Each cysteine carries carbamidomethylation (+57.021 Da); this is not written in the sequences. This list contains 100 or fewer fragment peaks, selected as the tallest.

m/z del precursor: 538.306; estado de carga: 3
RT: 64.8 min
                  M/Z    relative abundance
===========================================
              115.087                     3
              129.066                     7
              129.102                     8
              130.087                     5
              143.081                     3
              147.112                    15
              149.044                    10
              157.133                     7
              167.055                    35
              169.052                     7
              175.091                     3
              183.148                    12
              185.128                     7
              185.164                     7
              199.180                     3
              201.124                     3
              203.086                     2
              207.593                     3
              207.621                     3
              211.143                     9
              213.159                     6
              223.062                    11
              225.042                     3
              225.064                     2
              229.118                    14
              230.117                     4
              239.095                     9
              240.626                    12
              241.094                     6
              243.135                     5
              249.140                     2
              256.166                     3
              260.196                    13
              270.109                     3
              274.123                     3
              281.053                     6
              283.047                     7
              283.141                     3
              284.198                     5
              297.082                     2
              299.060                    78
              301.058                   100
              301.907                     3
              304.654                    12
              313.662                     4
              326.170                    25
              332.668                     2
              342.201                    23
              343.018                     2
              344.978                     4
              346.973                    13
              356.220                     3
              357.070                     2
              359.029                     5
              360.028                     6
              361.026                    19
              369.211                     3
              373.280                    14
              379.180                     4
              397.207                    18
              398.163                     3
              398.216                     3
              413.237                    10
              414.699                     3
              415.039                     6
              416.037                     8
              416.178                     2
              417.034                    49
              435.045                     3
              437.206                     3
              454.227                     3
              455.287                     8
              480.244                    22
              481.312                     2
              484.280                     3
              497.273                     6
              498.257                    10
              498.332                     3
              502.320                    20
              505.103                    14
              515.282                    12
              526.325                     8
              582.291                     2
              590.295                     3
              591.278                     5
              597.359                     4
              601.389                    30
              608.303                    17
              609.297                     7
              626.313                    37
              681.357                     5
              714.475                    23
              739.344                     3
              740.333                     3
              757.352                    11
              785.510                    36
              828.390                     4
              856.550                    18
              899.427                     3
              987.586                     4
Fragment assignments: y1 (147.11); y2 (260.20); y3 (373.28); y4 (502.32); y5 (601.39); y6 (714.48); y7 (785.51); y8 (856.55); y9 (987.59); b2 (211.14); b3 (326.17); b4 (397.21); b5 (498.26); b6 (626.31); b7 (757.35); b8 (828.39); b9 (899.43); y1-18 (129.10); y1-17 (130.09); b5-18 (480.24); b6-18 (608.30); b7-18 (739.34); b7-17 (740.33); a2 (183.15); a4 (369.21); int AAL (256.17); int MAA (274.12); int ALV (284.20); int LVE (342.20); int ALVE (413.24); int DATQ (416.18); int LVEL (455.29)
Candidate: PLDATQMAALVELLK
Assignment confidence: almost certain, 99%
Modified residues: none | Explained intensity: 41% | Bond coverage: 13 of 14 | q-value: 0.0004 | Stretches of unproven order: P1-L2

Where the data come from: Peptides were generated by digestion with trypsin. Fragmentation was carried out by HCD, with Q Exactive as the instrument.